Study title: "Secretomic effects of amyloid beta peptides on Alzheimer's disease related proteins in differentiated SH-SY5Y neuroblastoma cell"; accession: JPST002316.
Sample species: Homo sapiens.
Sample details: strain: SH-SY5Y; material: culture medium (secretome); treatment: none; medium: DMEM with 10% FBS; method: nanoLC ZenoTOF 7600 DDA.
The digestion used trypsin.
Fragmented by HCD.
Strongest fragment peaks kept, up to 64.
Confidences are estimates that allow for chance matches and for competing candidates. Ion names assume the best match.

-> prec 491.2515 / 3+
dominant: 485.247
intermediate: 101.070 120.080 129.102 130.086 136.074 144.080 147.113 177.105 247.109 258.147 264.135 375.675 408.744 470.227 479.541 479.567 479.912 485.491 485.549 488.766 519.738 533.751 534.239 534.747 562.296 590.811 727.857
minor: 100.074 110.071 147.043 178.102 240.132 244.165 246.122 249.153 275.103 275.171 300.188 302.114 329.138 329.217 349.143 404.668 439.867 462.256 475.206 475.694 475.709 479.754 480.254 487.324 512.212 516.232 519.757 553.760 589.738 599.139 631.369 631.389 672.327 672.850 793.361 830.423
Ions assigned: {"147.11": "y1 +K", "275.17": "y2 +Q", "487.32": "y4 +VI", "244.17": "y4++", "631.37": "y6 +GS", "408.74": "y7++ +K[+57.0215]", "488.77": "y8++ +C[+57.0215]", "562.30": "y9++ +F", "590.81": "y10++ +G", "129.10": "y1-H2O", "130.09": "y1-NH3", "258.15": "y2-NH3", "479.75": "y8-H2O++", "480.25": "y8-NH3++", "275.10": "b2-NH3", "534.24": "b9-NH3++", "101.07": "a1", "264.14": "a2", "485.25": "p-H2O+++", "120.08": "immonium F", "136.07": "immonium Y"}
Best hit: QYGFC[+57.0215]K[+57.0215]GSVIQK
Reliability: 75%
Next best: -